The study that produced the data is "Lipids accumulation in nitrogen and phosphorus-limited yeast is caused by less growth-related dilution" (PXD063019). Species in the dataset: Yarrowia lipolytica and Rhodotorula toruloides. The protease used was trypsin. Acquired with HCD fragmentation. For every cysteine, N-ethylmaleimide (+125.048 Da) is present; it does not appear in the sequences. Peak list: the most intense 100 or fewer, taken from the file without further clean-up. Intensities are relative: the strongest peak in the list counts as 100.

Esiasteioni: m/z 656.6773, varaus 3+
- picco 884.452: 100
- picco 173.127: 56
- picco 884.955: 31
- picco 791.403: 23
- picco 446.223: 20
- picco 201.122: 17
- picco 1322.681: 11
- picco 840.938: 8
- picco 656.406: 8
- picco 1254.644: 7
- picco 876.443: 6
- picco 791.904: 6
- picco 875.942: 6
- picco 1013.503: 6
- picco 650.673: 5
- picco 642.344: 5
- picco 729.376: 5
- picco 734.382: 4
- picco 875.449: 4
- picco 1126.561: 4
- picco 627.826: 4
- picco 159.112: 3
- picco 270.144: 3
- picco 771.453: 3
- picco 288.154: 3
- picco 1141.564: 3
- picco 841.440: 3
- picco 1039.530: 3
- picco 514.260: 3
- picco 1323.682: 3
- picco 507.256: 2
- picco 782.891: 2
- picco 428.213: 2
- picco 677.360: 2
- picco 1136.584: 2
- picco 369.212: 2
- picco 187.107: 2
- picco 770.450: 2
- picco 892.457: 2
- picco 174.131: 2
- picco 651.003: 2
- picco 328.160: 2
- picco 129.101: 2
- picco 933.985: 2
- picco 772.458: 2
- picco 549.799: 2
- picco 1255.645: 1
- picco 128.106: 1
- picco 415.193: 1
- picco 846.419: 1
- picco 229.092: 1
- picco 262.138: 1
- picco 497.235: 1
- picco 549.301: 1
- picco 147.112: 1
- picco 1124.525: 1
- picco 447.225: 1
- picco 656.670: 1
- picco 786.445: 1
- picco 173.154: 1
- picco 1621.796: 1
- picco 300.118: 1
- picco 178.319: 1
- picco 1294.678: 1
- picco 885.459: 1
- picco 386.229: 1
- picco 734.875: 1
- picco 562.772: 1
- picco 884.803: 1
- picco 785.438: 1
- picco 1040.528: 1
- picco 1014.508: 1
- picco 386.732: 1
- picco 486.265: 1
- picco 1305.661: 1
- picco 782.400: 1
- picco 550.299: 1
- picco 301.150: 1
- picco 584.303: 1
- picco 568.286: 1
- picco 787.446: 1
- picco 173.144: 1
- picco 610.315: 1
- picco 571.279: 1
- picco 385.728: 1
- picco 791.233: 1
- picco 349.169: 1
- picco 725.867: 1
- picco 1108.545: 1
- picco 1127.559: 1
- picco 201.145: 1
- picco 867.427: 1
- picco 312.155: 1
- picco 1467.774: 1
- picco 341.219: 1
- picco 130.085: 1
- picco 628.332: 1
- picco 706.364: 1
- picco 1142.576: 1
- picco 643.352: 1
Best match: TVSVNNVLQHFSPVPSDK
Est. probability: 0.99
Chemical formula: C87H138N24O28; Calculated monoisotopic mass: 1967.0112 Da; Mass error: -0.6 ppm; Matched intensity: 84%; Bonds covered: 15 of 17; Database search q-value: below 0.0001; Precursor neutral mass: 1967.010 Da; Peptide ends: one end was not made by the enzyme; Order not shown by the fragments: H10-F11, P13-V14
Labelled peaks: 129.101 -> y1-H2O, 130.085 -> y1-NH3, 147.112 -> y1, 159.112 -> int(VS-CO), 173.127 -> a2, 174.131 -> a2 iso1, 187.107 -> int(VS), 201.122 -> b2, 229.092 -> int(NN), 262.138 -> y2, 270.144 -> b3-H2O, 288.154 -> b3, 300.118 -> int(PSD), 301.150 -> int(SVN), 328.160 -> int(VNN), 341.219 -> int(VLQ), 349.169 -> y3, 369.212 -> b4-H2O, 415.193 -> int(SVNN), 428.213 -> y4-H2O, 446.223 -> y4, 447.225 -> y4 iso1, 507.256 -> y9²⁺, 562.772 -> y10-NH3²⁺, 571.279 -> y10²⁺, 627.826 -> y11²⁺, 628.332 -> y11²⁺ iso1, 642.344 -> y6, 643.352 -> y6 iso1, 650.673 -> prec-H2O³⁺, 651.003 -> prec-H2O³⁺ iso1, 677.360 -> y12²⁺, 725.867 -> y13-NH3²⁺, 729.376 -> y7, 734.382 -> y13²⁺, 782.400 -> y14-H2O²⁺, 782.891 -> y14-NH3²⁺, 791.403 -> y14²⁺, 791.904 -> y14²⁺ iso1, 840.938 -> y15²⁺, 841.440 -> y15²⁺ iso1, 875.449 -> y16-H2O²⁺, 875.942 -> y16-NH3²⁺, 876.443 -> y16-NH3²⁺ iso1, 884.452 -> y16²⁺, 884.955 -> y16²⁺ iso1, 885.459 -> y16²⁺ iso2, 933.985 -> y17²⁺, 1013.503 -> y9, 1014.508 -> y9 iso1, 1124.525 -> y10-NH3, 1141.564 -> y10, 1142.576 -> y10 iso1, 1254.644 -> y11, 1255.645 -> y11 iso1